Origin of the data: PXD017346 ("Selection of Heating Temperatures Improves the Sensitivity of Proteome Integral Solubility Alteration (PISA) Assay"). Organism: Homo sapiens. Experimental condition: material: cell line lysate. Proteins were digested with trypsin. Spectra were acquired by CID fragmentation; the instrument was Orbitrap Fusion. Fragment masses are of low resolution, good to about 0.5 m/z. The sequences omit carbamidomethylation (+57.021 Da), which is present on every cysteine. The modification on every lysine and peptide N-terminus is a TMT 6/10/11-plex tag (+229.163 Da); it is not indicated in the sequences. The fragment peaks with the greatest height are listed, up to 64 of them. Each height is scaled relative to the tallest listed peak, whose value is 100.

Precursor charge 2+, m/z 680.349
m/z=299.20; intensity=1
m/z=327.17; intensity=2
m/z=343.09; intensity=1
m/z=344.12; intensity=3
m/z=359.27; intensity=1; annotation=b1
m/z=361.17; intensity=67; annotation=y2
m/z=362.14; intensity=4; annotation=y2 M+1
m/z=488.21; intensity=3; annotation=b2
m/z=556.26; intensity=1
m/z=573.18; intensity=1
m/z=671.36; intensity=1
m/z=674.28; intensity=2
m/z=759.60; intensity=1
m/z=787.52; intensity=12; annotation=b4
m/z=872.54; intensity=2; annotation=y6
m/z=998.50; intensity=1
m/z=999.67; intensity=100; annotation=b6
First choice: EEWIPDWR
Assignment confidence: firm, 99%
Other possibilities: nothing close
PTMs: only the fixed ones | Theoretical neutral mass: 1358.6822 Da | Explained intensity: 93% | Taxon: Homo sapiens | Measured neutral mass: 1358.683 Da